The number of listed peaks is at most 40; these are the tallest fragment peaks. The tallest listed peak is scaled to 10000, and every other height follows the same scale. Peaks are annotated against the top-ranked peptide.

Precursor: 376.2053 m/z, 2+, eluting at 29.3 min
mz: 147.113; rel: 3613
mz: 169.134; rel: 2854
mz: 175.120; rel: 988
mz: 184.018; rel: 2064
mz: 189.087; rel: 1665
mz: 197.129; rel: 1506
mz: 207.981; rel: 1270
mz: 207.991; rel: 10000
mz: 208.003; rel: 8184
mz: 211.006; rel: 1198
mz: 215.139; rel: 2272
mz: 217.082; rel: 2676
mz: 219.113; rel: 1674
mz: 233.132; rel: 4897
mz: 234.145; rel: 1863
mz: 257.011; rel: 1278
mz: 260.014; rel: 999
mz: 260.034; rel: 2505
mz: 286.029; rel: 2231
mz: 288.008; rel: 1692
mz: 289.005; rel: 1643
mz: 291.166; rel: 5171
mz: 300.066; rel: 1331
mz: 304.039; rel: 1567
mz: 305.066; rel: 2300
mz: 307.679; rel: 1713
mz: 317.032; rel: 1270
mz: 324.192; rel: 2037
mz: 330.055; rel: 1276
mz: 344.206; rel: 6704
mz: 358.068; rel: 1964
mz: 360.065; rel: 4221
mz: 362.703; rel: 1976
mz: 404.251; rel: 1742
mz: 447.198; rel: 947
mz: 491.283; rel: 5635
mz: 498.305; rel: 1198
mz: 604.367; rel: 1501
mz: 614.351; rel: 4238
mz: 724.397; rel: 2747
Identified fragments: y1 +K at 147.113; y2 +S at 234.145; y3 +G at 291.166; y4 +L at 404.251; y5 +S at 491.283; y6 +L at 604.367; b2-CH4SO at 197.129; a2 at 233.132; precursor-CH4SO++ at 344.206
Match: M(+15.99)LSLGSK
Confidence: 99%
Lower-ranked matches: none found
Molecular formula: C31H58N8O11S
Explained intensity: 31%
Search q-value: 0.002
Neutral mass: 750.396 Da
Cleavage: one end was not made by the enzyme
Order not fixed by the main ion series: none

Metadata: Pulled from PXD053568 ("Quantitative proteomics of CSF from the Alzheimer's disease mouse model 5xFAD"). The biological source of the sample is Mus musculus. Experimental condition: material: cerebrospinal fluid. Proteolysis: trypsin. Data were collected with HCD fragmentation on Q Exactive HF.